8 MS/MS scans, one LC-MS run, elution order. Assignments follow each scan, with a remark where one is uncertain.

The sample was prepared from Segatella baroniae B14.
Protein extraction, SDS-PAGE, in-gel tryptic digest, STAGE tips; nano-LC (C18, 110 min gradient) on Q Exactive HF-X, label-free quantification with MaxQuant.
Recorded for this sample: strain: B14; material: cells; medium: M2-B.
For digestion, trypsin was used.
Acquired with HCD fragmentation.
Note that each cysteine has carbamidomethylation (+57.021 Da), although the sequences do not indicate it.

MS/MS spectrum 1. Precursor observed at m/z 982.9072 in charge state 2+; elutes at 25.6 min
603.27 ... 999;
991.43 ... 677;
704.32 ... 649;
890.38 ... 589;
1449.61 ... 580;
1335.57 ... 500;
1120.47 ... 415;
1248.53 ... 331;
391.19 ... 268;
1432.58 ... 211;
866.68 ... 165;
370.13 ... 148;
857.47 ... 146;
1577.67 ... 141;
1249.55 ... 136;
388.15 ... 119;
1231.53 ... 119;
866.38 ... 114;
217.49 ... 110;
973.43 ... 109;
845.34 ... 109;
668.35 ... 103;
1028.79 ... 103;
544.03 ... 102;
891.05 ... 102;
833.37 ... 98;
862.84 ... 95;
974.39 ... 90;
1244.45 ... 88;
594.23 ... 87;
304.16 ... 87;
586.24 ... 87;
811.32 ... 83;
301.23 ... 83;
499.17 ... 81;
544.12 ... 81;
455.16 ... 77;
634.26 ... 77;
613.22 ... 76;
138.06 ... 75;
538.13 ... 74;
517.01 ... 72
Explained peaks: y2+ +ER = 304.16 | y3+ +S = 391.19 | y5+ +PD = 603.27 | y6+ +T = 704.32 | y7+ +E = 833.37 | y8+ +G = 890.38 | y9+ +T = 991.43 | y10+ +E = 1120.47 | y11+ +Q = 1248.53 | y12+ +S = 1335.57 | y13+ +N = 1449.61 | y14+ +Q = 1577.67 | b4+ = 388.15 | b8+ = 845.34 | b9+ +E = 974.39 | y5-NH3+ = 586.24 | y9-H2O+ = 973.43 | y13-NH3+ = 1432.58 | b4-H2O+ = 370.13 | b5-NH3+ = 499.17 | b6-NH3+ = 613.22
ID: N(+0.98)GNTQNSQETGETPDSER
Confidence: highly likely
Other candidates: NGN(+0.98)TQNSQETGETPDSER - less likely
These differ only in where the modification sits.
Cleavages seen: 12 of 17
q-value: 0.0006
Protein's organism: Segatella baroniae

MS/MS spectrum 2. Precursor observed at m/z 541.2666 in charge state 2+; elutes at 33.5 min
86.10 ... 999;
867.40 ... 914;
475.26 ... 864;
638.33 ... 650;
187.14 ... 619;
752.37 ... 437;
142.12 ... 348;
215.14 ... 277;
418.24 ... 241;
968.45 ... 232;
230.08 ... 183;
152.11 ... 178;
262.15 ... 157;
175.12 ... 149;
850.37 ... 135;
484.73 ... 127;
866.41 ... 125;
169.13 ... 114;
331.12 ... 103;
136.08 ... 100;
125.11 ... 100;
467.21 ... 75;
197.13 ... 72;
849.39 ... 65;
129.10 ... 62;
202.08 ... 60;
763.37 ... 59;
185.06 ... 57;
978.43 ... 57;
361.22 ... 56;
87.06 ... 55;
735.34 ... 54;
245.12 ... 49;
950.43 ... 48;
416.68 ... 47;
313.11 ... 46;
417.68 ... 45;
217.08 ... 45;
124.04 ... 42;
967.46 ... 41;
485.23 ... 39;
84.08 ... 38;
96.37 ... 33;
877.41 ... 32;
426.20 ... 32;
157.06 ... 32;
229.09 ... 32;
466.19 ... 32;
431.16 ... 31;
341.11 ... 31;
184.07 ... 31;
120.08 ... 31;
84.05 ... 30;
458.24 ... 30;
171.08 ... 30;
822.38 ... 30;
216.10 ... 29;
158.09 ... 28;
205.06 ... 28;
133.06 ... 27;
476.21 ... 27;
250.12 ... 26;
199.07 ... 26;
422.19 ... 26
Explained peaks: y1+ +R = 175.12 | y2+ +S = 262.15 | y3+ +V = 361.22 | y4+ +G = 418.24 | y5+ +G = 475.26 | y6+ +Y = 638.33 | y7+ +N = 752.37 | y8+ +N(+0.98) = 867.40 | y9+ +T = 968.45 | y9++ = 484.73 | b2+ +LT = 215.14 | y1-NH3+ = 158.09 | y2-NH3+ = 245.12 | y5-NH3+ = 458.24 | y7-NH3+ = 735.34 | y8-H2O+ = 849.39 | y8-NH3+ = 850.37 | y9-H2O+ = 950.43 | y9-NH3++ = 476.21 | b2-H2O+ = 197.13 | b4-H2O+ = 426.20 | a2+ = 187.14 | int. TN(+0.98)-H2O = 199.07 | int. N(+0.98)N-CO = 202.08 | int. TN(+0.98) = 217.08 | int. N(+0.98)N = 230.08 | int. TN(+0.98)N-H2O = 313.11 | int. TN(+0.98)N = 331.12 | imm. L/I = 86.10 | imm. N = 87.06 | imm. Y = 136.08
ID: LTN(+0.98)NYGGVSR
Confidence: almost certain
Other candidates: none close
Cleavages seen: 9 of 9
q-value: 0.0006
Protein's organism: Segatella baroniae

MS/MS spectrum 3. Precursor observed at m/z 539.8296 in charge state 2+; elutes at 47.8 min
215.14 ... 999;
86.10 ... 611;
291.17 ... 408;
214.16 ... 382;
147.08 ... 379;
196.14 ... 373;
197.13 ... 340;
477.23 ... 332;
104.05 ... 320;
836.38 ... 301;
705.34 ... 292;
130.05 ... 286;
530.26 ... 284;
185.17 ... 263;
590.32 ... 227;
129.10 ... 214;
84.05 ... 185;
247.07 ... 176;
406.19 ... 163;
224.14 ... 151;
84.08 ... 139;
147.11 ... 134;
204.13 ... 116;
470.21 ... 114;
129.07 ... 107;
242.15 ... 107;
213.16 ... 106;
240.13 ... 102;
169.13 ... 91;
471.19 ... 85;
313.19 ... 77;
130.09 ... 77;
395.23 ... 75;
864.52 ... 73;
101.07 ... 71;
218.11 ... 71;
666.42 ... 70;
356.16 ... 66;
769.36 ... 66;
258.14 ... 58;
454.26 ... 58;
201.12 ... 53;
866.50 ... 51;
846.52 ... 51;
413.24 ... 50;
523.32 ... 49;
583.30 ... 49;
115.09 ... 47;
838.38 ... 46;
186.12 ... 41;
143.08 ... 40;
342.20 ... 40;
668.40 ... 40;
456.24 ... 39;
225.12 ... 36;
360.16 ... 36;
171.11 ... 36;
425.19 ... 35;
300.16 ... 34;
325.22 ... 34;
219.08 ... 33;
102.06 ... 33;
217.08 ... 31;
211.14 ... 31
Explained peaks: y2+ +PV = 215.14 | y4+ +PT = 413.24 | y8+ = 866.50 | b2+ +IV = 213.16 | b3+ +E = 342.20 | b6+ +KPV = 666.42 | b8+ +PT = 864.52 | y2-H2O+ = 197.13 | y4-H2O+ = 395.23 | b8-H2O+ = 846.52 | a2+ = 185.17 | int. KPV = 325.22 | int. VEKP = 454.26 | imm. E-H2O = 84.05 | imm. K-NH3 = 84.08 | imm. L/I = 86.10 | imm. E = 102.06
ID: IVEKPVPTPV
Confidence: about even
Other candidates: none close

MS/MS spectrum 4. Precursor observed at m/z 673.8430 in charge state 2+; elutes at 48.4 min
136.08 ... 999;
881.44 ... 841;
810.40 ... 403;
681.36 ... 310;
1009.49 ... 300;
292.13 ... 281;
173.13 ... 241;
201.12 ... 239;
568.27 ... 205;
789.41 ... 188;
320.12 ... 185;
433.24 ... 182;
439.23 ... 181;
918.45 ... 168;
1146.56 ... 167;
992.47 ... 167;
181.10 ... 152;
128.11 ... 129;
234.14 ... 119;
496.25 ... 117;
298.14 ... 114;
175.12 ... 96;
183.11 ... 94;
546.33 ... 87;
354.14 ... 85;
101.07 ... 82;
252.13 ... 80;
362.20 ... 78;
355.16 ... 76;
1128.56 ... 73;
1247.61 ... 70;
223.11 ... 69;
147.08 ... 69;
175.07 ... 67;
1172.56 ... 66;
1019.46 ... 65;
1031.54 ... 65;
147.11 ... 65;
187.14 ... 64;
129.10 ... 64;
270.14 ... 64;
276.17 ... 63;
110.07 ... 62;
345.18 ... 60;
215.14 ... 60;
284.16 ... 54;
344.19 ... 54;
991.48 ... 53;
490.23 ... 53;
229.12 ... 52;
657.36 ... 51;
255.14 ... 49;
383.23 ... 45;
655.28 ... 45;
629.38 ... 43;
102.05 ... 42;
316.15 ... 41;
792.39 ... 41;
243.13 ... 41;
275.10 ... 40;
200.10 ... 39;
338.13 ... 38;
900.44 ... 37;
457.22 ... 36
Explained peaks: y1+ +K = 147.11 | y2+ +S = 234.14 | y3+ +Q = 362.20 | y4+ +A = 433.24 | y5+ +L = 546.33 | y7+ +DQ = 789.41 | y8+ +E = 918.45 | y9+ +L = 1031.54 | y10+ +S(+27.99) = 1146.56 | y11+ +T = 1247.61 | b2+ +VT = 201.12 | b3+ +S(+27.99) = 316.15 | y1-H2O+ = 129.10 | y3-H2O+ = 344.19 | y3-NH3+ = 345.18 | y6-NH3+ = 657.36 | y8-H2O+ = 900.44 | y10-H2O+ = 1128.56 | b2-H2O+ = 183.11 | b3-H2O+ = 298.14 | a2+ = 173.13 | imm. Q = 101.07 | imm. E = 102.05
ID: VTS(+27.99)LEDQLAQSK
Confidence: highly likely
Other candidates: none close
Cleavages seen: 10 of 11
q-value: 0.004
Protein's organism: Segatella baroniae

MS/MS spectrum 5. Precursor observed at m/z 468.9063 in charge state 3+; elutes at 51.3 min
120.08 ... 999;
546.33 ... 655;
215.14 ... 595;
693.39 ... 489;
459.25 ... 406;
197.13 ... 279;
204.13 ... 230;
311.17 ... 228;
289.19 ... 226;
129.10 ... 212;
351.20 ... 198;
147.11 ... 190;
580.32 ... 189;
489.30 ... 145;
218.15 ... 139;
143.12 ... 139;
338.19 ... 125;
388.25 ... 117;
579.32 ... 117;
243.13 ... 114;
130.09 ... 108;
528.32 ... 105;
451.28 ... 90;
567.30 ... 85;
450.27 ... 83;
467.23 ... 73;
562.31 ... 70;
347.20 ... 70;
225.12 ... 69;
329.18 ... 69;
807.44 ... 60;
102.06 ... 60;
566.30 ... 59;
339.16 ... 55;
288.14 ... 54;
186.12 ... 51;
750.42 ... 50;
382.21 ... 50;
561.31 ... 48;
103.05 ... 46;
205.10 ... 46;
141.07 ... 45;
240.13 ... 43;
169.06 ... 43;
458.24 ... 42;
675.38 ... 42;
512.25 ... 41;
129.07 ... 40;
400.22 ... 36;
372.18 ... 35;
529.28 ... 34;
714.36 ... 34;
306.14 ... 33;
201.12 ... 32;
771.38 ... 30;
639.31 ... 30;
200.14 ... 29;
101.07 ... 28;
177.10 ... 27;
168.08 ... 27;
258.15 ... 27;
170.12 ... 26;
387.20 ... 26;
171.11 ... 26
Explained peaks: nothing assigned
ID: unknown

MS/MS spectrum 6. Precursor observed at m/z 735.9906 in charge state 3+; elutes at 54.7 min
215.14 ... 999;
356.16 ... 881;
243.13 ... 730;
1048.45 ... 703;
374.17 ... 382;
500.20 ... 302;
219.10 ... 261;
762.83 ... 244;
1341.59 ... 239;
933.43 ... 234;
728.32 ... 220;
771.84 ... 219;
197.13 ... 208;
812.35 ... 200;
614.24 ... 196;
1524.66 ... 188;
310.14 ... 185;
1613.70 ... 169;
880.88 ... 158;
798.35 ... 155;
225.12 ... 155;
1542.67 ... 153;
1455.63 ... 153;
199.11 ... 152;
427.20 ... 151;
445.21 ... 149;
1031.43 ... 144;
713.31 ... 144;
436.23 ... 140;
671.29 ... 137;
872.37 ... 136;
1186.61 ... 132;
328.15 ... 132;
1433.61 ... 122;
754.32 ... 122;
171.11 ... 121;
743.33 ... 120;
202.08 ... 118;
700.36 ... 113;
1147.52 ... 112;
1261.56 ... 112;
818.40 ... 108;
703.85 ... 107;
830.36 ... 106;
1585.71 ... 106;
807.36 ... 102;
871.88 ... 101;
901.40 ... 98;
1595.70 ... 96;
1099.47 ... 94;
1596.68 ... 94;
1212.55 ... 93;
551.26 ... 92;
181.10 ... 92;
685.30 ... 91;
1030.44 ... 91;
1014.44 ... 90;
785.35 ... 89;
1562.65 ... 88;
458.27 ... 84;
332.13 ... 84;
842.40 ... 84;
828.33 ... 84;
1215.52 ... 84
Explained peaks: y2+ +AE = 219.10 | y7+ = 818.40 | y8+ +D = 933.43 | y9+ +D = 1048.45 | y10+ +V = 1147.52 | y11+ +N = 1261.56 | y13+ +GD = 1433.61 | y14+ +E = 1562.65 | y16++ +PT = 880.88 | b2+ +EI = 243.13 | b3+ +M = 374.17 | b4+ +A = 445.21 | y9-H2O+ = 1030.44 | y9-NH3+ = 1031.43 | y16-H2O++ = 871.88 | y16-NH3++ = 872.37 | b2-H2O+ = 225.12 | b3-H2O+ = 356.16 | b4-H2O+ = 427.20 | a2+ = 215.14 | int. PT-CO = 171.11 | int. PT-H2O = 181.10 | int. PT = 199.11 | int. NS = 202.08 | int. PTEGD = 500.20 | int. PTEGDN = 614.24
ID: EIMAPTEGDNVDDRLENSAE selected as M+1
Confidence: almost certain
Other candidates: none close
Cleavages seen: 11 of 19
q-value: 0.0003
Protein's organism: Segatella baroniae

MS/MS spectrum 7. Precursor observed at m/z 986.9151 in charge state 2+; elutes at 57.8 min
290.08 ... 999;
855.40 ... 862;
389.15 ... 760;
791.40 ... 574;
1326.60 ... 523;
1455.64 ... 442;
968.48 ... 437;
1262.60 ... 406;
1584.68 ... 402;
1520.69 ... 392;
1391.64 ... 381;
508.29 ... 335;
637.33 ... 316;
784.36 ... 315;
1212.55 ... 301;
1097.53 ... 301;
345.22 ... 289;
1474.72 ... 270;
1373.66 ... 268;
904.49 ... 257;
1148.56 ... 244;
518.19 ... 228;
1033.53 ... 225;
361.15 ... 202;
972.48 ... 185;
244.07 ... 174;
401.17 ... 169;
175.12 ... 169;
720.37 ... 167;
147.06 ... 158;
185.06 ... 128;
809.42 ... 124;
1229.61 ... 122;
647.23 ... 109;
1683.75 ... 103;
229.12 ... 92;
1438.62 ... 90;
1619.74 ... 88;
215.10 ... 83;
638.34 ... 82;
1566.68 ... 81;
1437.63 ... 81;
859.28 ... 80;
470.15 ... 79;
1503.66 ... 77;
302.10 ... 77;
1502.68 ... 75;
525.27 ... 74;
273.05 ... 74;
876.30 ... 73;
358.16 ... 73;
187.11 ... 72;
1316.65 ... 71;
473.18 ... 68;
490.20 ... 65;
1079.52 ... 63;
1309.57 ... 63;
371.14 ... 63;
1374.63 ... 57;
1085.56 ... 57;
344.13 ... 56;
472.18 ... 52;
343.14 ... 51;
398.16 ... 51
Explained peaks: nothing assigned
ID: none found

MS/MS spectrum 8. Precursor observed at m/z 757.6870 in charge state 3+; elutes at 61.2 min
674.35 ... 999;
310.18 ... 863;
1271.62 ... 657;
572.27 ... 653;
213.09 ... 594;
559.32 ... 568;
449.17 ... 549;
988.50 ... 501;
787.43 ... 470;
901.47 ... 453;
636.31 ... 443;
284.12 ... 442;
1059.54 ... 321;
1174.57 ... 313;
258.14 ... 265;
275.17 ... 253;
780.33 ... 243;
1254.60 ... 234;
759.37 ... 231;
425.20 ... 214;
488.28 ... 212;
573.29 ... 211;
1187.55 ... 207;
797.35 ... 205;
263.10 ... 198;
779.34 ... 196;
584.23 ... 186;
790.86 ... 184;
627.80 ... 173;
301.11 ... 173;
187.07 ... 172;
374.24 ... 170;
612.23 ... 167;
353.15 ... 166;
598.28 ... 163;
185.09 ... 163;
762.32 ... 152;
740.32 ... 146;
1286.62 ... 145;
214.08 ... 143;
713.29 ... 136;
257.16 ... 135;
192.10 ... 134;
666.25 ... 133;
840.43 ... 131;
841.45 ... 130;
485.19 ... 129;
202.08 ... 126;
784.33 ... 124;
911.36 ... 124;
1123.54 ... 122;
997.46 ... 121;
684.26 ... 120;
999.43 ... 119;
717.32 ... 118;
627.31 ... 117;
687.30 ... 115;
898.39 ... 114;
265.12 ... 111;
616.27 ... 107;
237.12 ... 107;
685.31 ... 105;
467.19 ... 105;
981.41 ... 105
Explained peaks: y2+ +QK = 275.17 | y3+ +V = 374.24 | y4+ +N = 488.28 | y5+ +A = 559.32 | y6+ +D = 674.35 | y7+ +L = 787.43 | y8+ +N = 901.47 | y9+ +S = 988.50 | y10+ +A = 1059.54 | y11+ +D = 1174.57 | y12+ +P = 1271.62 | y12++ = 636.31 | b2+ +YT = 265.12 | b6+ = 684.26 | b7+ +L = 797.35 | b9+ +MA = 999.43 | y2-H2O+ = 257.16 | y2-NH3+ = 258.14 | y12-NH3+ = 1254.60 | y12-H2O++ = 627.31 | y12-NH3++ = 627.80 | b4-NH3+ = 449.17 | b6-H2O+ = 666.25 | b7-H2O+ = 779.34 | b7-NH3+ = 780.33 | b8-NH3+ = 911.36 | b9-H2O+ = 981.41 | a2+ = 237.12 | int. PD-CO = 185.09 | int. DA = 187.07 | int. NS = 202.08 | int. PD = 213.09 | int. APD = 284.12 | int. DAN = 301.11 | int. PDASN = 485.19 | int. PDASNL = 598.28
ID: YTNSSMLMAPDASNLDANVQK selected as M+1
Confidence: almost certain
Other candidates: none close
Cleavages seen: 14 of 20
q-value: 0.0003
Protein's organism: Segatella baroniae